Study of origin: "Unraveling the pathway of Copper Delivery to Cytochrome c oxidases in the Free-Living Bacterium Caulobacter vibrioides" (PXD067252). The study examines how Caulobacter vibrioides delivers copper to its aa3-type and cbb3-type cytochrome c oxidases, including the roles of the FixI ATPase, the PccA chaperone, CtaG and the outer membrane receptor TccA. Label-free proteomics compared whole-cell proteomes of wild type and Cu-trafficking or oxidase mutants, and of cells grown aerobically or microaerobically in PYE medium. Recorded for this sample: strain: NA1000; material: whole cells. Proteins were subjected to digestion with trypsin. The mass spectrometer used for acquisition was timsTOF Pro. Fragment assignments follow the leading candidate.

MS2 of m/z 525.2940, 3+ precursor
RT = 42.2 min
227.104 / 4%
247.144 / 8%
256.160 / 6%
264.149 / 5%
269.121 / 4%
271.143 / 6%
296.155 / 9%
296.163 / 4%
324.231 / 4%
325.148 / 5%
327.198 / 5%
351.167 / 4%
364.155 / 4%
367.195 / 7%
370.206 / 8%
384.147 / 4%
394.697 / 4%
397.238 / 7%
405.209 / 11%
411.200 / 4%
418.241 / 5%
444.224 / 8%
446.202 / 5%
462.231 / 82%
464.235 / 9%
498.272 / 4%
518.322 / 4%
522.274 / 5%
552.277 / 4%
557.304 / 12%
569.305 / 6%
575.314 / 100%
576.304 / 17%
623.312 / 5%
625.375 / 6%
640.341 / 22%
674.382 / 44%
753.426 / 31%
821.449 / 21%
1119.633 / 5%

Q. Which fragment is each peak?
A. 405.209: y3 +TER; 462.231: y4 +G; 575.314: y5 +L; 674.382: y6 +V; 821.449: y7 +F; 271.143: b3 +AQA; 640.341: b8; 753.426: b9 +L; 444.224: y4-H2O; 557.304: y5-H2O; 367.195: b4-NH3; 623.312: b8-NH3; 247.144: internal-FV

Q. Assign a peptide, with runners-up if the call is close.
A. AQALAAGGLFVLGTER
Certainty: confident, 99%

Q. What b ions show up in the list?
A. b3, b8 and b9.